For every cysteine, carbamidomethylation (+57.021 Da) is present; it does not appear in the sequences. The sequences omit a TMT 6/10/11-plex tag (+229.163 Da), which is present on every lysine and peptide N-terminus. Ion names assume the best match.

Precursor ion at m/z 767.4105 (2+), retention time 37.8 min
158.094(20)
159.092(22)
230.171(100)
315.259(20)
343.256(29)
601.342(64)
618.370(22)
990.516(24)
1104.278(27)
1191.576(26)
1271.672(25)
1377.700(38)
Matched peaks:
- 601.342: y(6)
- 1191.576: y(11)
- 343.256: b(1) +L
- 618.370: b(4) +SST
- 990.516: b(7) +WEG
- 158.094: y(1)-17
- 315.259: a(1)
- 159.092: Imm-W
- 230.171: cleaved tag
Call: LSSTWEGIQAGR (90%)
Mods: only the fixed ones
Error: -5.6 ppm
Matched intensity: 79%
Bonds covered: 4 of 11
Order not fixed by the main ion series: S2-T4, W5-E6, I8-R12

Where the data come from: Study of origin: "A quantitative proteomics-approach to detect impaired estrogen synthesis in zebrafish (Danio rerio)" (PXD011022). Sample source (organism): Danio rerio. Sample details: material: testis; time: 21 days exposure. For digestion, trypsin was used. Measured on Q Exactive.